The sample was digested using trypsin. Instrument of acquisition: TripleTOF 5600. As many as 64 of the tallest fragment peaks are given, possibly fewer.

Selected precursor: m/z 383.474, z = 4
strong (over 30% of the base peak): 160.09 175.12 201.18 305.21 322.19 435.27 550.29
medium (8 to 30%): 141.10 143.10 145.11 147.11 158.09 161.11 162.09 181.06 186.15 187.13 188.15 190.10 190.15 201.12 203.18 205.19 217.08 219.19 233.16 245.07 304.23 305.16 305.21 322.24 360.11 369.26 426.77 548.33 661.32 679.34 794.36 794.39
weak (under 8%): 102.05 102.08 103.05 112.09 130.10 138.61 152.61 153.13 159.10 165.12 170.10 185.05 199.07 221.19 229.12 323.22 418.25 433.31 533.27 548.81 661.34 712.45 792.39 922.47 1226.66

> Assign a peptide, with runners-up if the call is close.
(+304.21)-K(+304.21)DEDLFR
How sure: 0.99

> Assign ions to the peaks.
- 102.05: Imm-E
- 112.09: Imm-R-17
- 158.09: y1-17
- 175.12: y1
- 305.16: y2-17
- 305.21: cleaved tag
- 322.19: y2
- 369.26: b1^2
- 418.25: b2-17^2
- 426.77: b2^2
- 435.27: y3
- 533.27: y4-17
- 548.81: b4^2
- 550.29: y4
- 661.32: y5-18
- 679.34: y5
- 794.36: y6

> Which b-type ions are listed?
b1, b2 and b4.